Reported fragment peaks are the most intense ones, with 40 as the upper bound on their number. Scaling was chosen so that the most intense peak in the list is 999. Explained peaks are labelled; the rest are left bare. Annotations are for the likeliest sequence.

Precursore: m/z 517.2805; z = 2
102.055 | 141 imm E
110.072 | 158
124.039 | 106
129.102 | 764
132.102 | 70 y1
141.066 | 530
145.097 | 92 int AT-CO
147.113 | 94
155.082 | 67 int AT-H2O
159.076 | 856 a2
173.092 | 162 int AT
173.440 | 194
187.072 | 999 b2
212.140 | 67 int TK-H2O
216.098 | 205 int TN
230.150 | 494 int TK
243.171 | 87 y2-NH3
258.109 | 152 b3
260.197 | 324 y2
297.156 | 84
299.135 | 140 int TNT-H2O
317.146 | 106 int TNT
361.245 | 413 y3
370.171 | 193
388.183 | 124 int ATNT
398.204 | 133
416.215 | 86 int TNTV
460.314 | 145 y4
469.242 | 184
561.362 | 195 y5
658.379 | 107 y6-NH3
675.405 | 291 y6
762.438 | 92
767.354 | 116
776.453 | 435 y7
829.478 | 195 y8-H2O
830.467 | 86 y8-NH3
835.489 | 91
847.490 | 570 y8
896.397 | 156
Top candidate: GEATNTVTKI (confidence 0.99)
PTMs: none
Chemical formula: C43H76N12O17
Calculated mass: 1032.5451 Da
Explained intensity: 70%
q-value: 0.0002
Protein match: CCR4-NOT transcription complex subunit 1 (CNOT1, A5YKK6)
Location: 1951-1960
Protein's organism: Homo sapiens
Precursor neutral mass: 1032.546 Da
Order not fixed by the main ion series: G1-E2

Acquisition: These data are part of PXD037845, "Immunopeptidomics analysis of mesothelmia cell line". Sample from Homo sapiens. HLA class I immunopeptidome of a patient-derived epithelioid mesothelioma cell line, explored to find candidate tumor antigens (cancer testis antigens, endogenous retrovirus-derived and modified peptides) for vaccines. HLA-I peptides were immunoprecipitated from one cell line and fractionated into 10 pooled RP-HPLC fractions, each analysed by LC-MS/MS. The samples were not digested with a protease. These spectra were measured on Orbitrap Fusion.